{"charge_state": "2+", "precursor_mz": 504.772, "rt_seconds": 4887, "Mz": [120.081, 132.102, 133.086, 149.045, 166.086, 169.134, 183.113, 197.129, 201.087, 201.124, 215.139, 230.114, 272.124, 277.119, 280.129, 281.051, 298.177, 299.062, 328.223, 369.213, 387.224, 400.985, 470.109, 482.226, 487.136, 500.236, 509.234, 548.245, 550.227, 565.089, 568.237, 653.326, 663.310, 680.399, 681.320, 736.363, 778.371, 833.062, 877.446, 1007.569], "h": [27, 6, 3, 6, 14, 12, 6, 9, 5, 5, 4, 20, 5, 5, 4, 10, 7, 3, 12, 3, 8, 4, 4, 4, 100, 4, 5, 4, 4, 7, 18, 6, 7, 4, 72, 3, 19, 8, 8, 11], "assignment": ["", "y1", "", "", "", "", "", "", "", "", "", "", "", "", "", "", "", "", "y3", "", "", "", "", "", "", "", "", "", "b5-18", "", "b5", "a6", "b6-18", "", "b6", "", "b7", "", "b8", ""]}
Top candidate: EHSDVLPVL, probability 99%
PTMs: none
Calculated mass: 1007.5288 Da
Matched intensity: 33%
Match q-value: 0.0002
Order taken from the database: E1-V5

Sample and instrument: Sample from Homo sapiens. Sample details: material: primary tumor tissue (colon); clinical group: colorectal adenocarcinoma; extract: HLA class I peptides (W6/32 immunoprecipitation). The peptides were analyzed without enzymatic digestion. Spectra from Orbitrap Ascend.